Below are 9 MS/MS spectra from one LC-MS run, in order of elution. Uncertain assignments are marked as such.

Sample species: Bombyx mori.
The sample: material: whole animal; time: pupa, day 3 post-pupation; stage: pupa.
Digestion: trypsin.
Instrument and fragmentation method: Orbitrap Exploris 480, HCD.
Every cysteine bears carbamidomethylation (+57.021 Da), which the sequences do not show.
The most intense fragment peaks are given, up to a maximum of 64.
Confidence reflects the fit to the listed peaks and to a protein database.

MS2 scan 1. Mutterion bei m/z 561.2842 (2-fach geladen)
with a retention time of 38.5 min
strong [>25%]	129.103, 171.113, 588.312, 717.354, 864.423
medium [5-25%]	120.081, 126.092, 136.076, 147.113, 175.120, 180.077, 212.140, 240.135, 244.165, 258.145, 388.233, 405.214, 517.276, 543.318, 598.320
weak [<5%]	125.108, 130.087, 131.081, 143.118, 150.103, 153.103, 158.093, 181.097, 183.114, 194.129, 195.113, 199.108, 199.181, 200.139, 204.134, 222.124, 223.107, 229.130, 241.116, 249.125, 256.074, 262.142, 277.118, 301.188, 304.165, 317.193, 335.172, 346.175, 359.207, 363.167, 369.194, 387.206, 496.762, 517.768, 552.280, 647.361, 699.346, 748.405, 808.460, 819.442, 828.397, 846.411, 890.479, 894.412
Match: [Acetyl]-SKFEAEAAAR (probable)
PTMs: acetylation on the N-terminus
Molecular formula: C48H76N14O17
Precursor mass error: +2.3 ppm
Bonds covered: 8 of 9
Source protein: Paramyosin (100174848, B3VTP0)
Fragment matches: y8 at 864.423; y7 at 717.354; y6 at 588.312; b2-H2O at 240.135; y1 at 175.120; b2 at 258.145; y4 at 388.233; y5 at 517.276; imm F at 120.081; b3 at 405.214; prec-H2O^2 at 552.280; b2-NH3 at 241.116; y7-H2O at 699.346; b3-H2O at 387.206; y9^2 at 496.762; y1-NH3 at 158.093; y3 at 317.193; int FE at 277.118; y2-NH3 at 229.130; int FE-CO at 249.125; y8-H2O at 846.411

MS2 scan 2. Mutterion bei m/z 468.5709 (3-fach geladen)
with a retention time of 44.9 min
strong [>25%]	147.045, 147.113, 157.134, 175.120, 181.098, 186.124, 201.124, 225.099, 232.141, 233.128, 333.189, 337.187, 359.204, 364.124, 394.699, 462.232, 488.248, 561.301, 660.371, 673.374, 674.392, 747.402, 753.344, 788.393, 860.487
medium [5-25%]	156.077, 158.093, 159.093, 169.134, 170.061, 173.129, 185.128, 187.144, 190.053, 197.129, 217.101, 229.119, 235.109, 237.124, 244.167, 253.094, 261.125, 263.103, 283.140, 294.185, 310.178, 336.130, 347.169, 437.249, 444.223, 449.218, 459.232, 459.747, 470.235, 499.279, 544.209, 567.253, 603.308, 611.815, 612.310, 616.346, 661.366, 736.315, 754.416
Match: YQN[Deamidated]HISVVEGTR (probable) or YQ[Deamidated]NHISVVEGTR (unlikely)
The doubt is over which residue is modified.
PTMs: deamidation on N3
Molecular formula: C60H94N18O21
Precursor mass error: +4.8 ppm
Bonds covered: 8 of 11
Fragment matches for the leading candidate: y7 at 747.402; y1 at 175.120; y4 at 462.232; y5 at 561.301; y8 at 860.487; y3 at 333.189; y6 at 660.371; y1-NH3 at 158.093; y11-NH3^2 at 612.310; y11-H2O^2 at 611.815; y4-H2O at 444.223; y9^2 at 499.279; int HISV at 437.249

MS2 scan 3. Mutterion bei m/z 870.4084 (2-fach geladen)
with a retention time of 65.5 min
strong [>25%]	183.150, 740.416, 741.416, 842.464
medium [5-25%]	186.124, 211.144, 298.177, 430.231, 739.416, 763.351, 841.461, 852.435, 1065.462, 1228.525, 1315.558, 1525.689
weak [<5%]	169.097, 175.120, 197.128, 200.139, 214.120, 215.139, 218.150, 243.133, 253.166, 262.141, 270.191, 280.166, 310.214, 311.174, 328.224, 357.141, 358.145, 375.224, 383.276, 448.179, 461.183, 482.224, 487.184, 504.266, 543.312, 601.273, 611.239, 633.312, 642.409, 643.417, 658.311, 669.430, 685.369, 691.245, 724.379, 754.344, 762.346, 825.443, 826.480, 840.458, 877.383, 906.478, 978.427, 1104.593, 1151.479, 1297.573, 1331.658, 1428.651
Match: NVPISYSTDEEEIDK at M+1 (confident)
PTMs: none
Molecular formula: C74H115N17O31
Bonds covered: 12 of 14
Source protein: Importin subunit alpha (732872, Q1HQC3)
Fragment matches: a2 at 186.124; y11 at 1315.558; y13 at 1525.689; y9 at 1065.462; y13^2 at 763.351; int PIS at 298.177; y10 at 1228.525; y8 at 978.427; b2 at 214.120; y12 at 1428.651; y2 at 262.141; int VPI at 310.214; b3 at 311.174; y6 at 762.346; int PIS-H2O at 280.166; y4 at 504.266; y3 at 375.224; y7 at 877.383; y5 at 633.312; y13-H2O^2 at 754.344

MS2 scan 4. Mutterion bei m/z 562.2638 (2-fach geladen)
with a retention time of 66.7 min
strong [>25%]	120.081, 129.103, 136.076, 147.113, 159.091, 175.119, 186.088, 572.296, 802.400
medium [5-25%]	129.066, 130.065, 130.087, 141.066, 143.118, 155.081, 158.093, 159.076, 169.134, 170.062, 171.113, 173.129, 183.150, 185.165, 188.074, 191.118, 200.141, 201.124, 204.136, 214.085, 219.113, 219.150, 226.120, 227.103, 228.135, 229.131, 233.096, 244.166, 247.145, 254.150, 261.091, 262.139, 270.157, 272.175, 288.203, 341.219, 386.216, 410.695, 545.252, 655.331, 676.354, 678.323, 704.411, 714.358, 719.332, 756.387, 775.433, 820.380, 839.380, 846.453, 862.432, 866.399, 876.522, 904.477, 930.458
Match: GAGAFM[Oxidation]WGGPR at M+1 (probable)
PTMs: oxidation on M6
Molecular formula: C50H71N15O13S
Bonds covered: 8 of 10
Fragment matches: imm F at 120.081; imm W at 159.091; y1 at 175.119; y5 at 572.296; b3 at 186.088; y7-CH4SO at 802.400; y6-CH4SO at 655.331; y4 at 386.216; b2 at 129.066; y6 at 719.332; y9-CH4SO at 930.458; y7 at 866.399; y2 at 272.175; a3 at 158.093

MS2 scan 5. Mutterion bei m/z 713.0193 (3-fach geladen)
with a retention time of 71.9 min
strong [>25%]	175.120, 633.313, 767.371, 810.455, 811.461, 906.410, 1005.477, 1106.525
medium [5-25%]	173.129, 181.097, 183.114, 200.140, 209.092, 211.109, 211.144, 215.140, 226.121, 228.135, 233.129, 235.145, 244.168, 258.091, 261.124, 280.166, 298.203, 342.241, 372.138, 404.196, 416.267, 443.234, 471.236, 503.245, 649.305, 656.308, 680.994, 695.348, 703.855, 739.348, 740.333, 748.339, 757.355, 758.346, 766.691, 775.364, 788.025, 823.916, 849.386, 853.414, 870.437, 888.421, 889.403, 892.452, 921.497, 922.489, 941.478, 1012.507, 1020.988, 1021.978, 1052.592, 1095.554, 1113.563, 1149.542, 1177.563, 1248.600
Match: QPVYGETLAATVGTDGTHYR at M+1 (confident)
PTMs: none
Molecular formula: C93H142N26O32
Bonds covered: 11 of 19
Fragment matches: y8 at 906.410; y5 at 633.313; y9 at 1005.477; y10 at 1106.525; y1 at 175.120; y11 at 1177.563; y7 at 849.386; b8-H2O at 870.437; b7-H2O at 757.355; y12 at 1248.600; b9-H2O at 941.478; y6 at 748.339; b10-H2O at 1012.507; b2-NH3 at 209.092; b6-H2O at 656.308; b2 at 226.121; b7 at 775.364; b11-H2O at 1113.563; y9^2 at 503.245; int TL at 215.140

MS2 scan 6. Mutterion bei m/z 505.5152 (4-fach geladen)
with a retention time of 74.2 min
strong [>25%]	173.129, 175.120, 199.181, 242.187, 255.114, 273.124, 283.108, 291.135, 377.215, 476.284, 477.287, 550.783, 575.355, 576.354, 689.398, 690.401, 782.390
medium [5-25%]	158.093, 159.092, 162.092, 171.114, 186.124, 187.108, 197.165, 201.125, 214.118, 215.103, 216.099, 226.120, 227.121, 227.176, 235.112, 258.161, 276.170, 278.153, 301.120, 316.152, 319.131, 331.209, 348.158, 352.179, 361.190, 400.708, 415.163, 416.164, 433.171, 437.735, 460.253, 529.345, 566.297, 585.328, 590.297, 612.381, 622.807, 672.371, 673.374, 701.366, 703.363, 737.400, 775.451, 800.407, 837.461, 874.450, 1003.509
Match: NKPYSISLDVTPHFSANK at M+1 (possible)
Fragment matches: y7-H2O at 782.390; b10-NH3^2 at 550.783; y7 at 800.407; y7^2 at 400.708; b5 at 590.297; y5 at 566.297; y6 at 703.363; b3-NH3^2 at 162.092; b2-NH3 at 226.120; y6^2 at 352.179

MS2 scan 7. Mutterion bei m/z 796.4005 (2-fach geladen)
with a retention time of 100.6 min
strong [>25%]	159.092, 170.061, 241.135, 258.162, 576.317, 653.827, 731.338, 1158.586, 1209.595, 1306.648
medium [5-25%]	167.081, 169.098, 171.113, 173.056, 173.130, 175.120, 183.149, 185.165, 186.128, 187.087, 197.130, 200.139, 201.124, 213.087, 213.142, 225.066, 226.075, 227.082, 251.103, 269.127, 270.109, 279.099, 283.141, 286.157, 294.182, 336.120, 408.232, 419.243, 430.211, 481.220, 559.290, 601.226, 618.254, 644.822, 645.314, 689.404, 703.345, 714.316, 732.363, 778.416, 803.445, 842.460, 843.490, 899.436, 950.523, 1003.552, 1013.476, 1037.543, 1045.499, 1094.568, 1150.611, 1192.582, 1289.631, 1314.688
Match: WVPN[Deamidated]GSFNLPANFK (probable)
PTMs: deamidation on N4
Molecular formula: C76H106N18O20
Precursor mass error: +2.1 ppm
Bonds covered: 8 of 13
Source protein: Protein amnionless (101743254, A0A8R2AL47)
Fragment matches: y12^2 at 653.827; y5 at 576.317; a2 at 258.162; imm W at 159.092; y11 at 1209.595; y12 at 1306.648; y2 at 294.182; y10 at 1094.568; int PN[Deamidated] at 213.087; y7 at 803.445; y6 at 689.404; b2 at 286.157; y12-NH3^2 at 645.314; int PN[Deamidated]GSFN at 618.254; int PAN at 283.141; y5-NH3 at 559.290; int PN[Deamidated]G at 270.109; y9 at 1037.543; y12-H2O^2 at 644.822; int N[Deamidated]G at 173.056; int VP at 197.130; int PANF at 430.211; int PA at 169.098; y12-NH3 at 1289.631

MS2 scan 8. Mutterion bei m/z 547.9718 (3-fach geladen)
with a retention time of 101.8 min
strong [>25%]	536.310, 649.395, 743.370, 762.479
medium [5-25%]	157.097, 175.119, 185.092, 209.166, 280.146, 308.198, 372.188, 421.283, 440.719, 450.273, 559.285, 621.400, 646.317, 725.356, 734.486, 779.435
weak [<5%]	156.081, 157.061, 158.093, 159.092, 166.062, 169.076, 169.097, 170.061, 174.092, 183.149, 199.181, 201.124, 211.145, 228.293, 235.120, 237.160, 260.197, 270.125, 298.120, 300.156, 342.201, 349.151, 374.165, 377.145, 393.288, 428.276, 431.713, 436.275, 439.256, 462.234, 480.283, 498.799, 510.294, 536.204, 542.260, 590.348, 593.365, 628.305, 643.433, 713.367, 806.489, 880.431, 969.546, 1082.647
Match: [Delta:H(2)C(2)]-PLAIDLLHPSPASER (probable)
PTMs: an acetaldehyde adduct on the N-terminus
Precursor mass error: +3.0 ppm
Bonds covered: 11 of 14
Source protein: 40S ribosomal protein S27 (RpS27, Q5UAL6)
Fragment matches: y7 at 743.370; b6 at 649.395; b5 at 536.310; b7 at 762.479; y5 at 559.285; y6 at 646.317; y1 at 175.119; y5^2 at 280.146; a6 at 621.400; a7 at 734.486; y7^2 at 372.188; a2 at 209.166; b8^2 at 450.273; int PS at 185.092; b4 at 421.283; y8^2 at 440.719; int PS-CO at 157.097; b3 at 308.198; y7-H2O at 725.356; y8 at 880.431; int HP at 235.120; b2 at 237.160; y5-NH3 at 542.260; y8-H2O^2 at 431.713; y4 at 462.234; a4 at 393.288; y1-NH3 at 158.093; int AID at 300.156; y6-H2O at 628.305; int PA at 169.097; y3-NH3 at 374.165; b9^2 at 498.799; int IDL at 342.201

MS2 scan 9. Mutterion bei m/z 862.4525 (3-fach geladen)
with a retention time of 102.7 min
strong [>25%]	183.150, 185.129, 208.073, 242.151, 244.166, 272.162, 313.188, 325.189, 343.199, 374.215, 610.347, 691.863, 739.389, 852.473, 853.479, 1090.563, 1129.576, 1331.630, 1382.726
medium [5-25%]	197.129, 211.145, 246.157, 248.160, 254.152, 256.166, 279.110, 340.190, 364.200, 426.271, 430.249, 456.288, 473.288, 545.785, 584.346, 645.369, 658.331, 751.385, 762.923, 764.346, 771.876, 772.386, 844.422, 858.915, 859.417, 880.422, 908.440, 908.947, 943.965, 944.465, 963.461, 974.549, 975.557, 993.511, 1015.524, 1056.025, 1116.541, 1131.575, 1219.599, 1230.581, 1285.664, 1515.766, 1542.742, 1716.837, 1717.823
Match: SAIALQLAVSSCPGVNYLEHVQAR at M+2 (confident)
PTMs: only the fixed ones
Molecular formula: C112H183N33O35S
Bonds covered: 18 of 23
Source protein: furin (692448, A0A8R2HRH2)
Fragment matches: y12 at 1382.726; b3 at 272.162; b4 at 343.199; y12^2 at 691.863; a3 at 244.166; y9 at 1129.576; int ALQ at 313.188; b4-H2O at 325.189; int LQ at 242.151; int AI at 185.129; y5 at 610.347; y6 at 739.389; y3 at 374.215; y7 M+1 at 853.479; y7 at 852.473; y15^2 M+1 at 859.417; y16^2 M+1 at 908.947; y17^2 M+1 at 944.465; b5 at 456.288; y4 at 473.288; y15 at 1716.837; b3-H2O at 254.152; y8 at 1015.524; y15^2 at 858.915; b6 at 584.346; int AIA at 256.166; y11 at 1285.664; y16^2 at 908.440; b20^2 at 1056.025; y13 at 1542.742; y13^2 at 771.876; y17^2 at 943.965; int IALQ at 426.271; y2 at 246.157